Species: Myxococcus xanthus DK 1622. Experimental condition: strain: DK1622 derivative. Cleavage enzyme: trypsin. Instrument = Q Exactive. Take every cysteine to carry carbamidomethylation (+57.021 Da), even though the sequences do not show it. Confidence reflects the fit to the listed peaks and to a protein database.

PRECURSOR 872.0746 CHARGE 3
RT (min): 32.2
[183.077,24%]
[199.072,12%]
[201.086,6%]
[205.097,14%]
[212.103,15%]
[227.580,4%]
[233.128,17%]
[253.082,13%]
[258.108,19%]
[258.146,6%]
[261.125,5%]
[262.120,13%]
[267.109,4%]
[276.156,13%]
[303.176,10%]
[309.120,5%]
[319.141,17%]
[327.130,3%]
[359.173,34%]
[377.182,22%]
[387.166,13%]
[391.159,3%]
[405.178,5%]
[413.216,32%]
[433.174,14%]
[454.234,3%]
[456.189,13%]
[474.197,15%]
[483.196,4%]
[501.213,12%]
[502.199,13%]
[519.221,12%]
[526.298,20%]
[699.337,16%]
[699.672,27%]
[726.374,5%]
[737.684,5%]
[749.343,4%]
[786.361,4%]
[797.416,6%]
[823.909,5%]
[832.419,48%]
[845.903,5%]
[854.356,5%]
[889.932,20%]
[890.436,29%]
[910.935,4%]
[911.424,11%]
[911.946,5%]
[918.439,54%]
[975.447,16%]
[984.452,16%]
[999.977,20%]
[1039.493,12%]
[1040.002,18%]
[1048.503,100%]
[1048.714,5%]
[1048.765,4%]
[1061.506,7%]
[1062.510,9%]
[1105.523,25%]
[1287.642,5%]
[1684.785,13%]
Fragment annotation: 1048.503 is y_18++, 918.439 is y_16++, 832.419 is y_14++, 359.173 is int FNP, 413.216 is y_3, 890.436 is y_15++ M+1, 1105.523 is y_19++, 183.077 is b_2-H2O, 377.182 is a_4, 889.932 is y_15++, 999.977 is y_17++, 526.298 is y_4, 258.108 is b_3, 1040.002 is y_18-H2O++ M+1, 319.141 is int GFN, 233.128 is int PY-CO, 212.103 is int NP, 433.174 is int PYGN(deam), 205.097 is int GF, 276.156 is y_2, 262.120 is int FN, 387.166 is b_4-H2O, 502.199 is b_5-NH3, 1039.493 is y_18-H2O++, 519.221 is b_5, 501.213 is b_5-H2O, 258.146 is y_2-H2O, 201.086 is b_2, 797.416 is y_7, 405.178 is b_4, 726.374 is y_6, 1287.642 is y_11, 261.125 is int PY, 823.909 is y_14-NH3++, 267.109 is int HE, 454.234 is y_8-H2O++
ID: EAGFNPYGN(deam)GYRPQHQAAEIHEK (confidence 99%)
Chemical formula: C115H164N34O37 | Monoisotopic mass: 2613.1997 Da | Share of listed intensity explained: 74% | Organism: Myxococcus xanthus | Order not shown by the fragments: E1-A2, G10-R12, P13-Q16, A18-E19, E22-K23